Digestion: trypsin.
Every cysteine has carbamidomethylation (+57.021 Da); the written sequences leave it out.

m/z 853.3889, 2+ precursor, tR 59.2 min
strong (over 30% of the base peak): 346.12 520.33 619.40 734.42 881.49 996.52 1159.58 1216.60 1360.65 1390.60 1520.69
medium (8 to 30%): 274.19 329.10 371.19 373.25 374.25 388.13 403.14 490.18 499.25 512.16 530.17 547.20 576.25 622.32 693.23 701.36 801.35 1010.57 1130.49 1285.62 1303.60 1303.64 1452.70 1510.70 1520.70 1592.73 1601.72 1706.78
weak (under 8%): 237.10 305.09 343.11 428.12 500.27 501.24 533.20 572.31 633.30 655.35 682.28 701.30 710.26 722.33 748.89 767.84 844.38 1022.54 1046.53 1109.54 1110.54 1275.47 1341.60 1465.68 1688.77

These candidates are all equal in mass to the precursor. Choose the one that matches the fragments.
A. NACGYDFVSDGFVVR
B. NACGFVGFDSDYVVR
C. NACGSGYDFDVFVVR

It is C, NACGSGYDFDVFVVR. Count of matched b and y ions: 8 for A, 7 for B and 17 for C.

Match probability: 99%
Peak assignments: y2 = 274.19, CGS internal = 305.09, b3-NH3 = 329.10, b3 = 346.12, y3 = 373.25, b4 = 403.14, b5 = 490.18, y4 = 520.33, b6-NH3 = 530.17, b6 = 547.20, y5 = 619.40, b7-NH3 = 693.23, b7 = 710.26, y6 = 734.42, precursor-H2O^2 = 844.38, y7 = 881.49, y8 = 996.52, y9 = 1159.58, y10 = 1216.60, y11-H2O = 1285.62, y11 = 1303.64, y12 = 1360.65, y13 = 1520.69